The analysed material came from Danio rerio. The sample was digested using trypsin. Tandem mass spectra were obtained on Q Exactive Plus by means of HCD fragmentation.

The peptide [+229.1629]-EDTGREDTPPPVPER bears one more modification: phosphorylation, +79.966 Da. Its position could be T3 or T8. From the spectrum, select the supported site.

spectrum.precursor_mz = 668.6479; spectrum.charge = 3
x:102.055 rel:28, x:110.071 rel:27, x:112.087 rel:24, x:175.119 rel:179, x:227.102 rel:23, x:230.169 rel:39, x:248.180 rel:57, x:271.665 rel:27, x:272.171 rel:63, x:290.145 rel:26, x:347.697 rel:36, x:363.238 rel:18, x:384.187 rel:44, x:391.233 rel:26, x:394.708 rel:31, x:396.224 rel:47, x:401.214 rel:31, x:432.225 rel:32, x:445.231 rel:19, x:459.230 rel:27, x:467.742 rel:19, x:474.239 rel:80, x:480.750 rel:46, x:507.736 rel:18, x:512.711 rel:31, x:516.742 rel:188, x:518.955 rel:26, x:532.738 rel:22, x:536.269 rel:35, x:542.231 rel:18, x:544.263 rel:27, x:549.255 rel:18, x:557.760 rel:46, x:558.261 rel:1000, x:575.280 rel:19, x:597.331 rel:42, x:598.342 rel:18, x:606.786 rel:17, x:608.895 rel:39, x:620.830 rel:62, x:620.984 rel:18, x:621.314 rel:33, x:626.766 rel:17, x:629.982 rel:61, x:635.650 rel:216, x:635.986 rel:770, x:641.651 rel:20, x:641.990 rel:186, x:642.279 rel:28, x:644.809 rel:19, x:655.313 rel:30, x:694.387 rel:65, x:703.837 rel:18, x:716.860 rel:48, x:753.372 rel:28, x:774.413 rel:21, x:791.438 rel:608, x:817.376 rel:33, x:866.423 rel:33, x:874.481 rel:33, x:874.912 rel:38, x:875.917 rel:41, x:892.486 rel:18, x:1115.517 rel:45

A modification at T8 accounts for b5²⁺ at 394.708, b6²⁺ at 459.230 and b7²⁺ at 516.742, whereas one at T3 does not. T8 bears the modification, and the peptide is [+229.1629]-EDTGREDT[+79.9663]PPPVPER.

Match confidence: 99%
Explained peaks: 175.119 (y1), 401.214 (y3), 597.331 (y5), 694.387 (y6), 347.697 (y6²⁺), 791.438 (y7), 396.224 (y7²⁺), 474.239 (b2), 575.280 (b3), 394.708 (b5²⁺), 459.230 (b6²⁺), 516.742 (b7²⁺), 384.187 (y3-NH3), 774.413 (y7-NH3), 874.481 (y8-H3PO4), 716.860 (y13-H3PO4²⁺), 507.736 (b7-H2O²⁺), 1115.517 (b8-H3PO4), 558.261 (b8-H3PO4²⁺), 606.786 (b9-H3PO4²⁺), 655.313 (b10-H3PO4²⁺), 703.837 (b11-H3PO4²⁺), 753.372 (b12-H3PO4²⁺), 866.423 (b14-H3PO4²⁺), 635.986 (precursor-H3PO4³⁺), 227.102 (internal-PE), 391.233 (internal-PPPV), 102.055 (imm E), 112.087 (imm R-NH3), 230.169 (intact tag)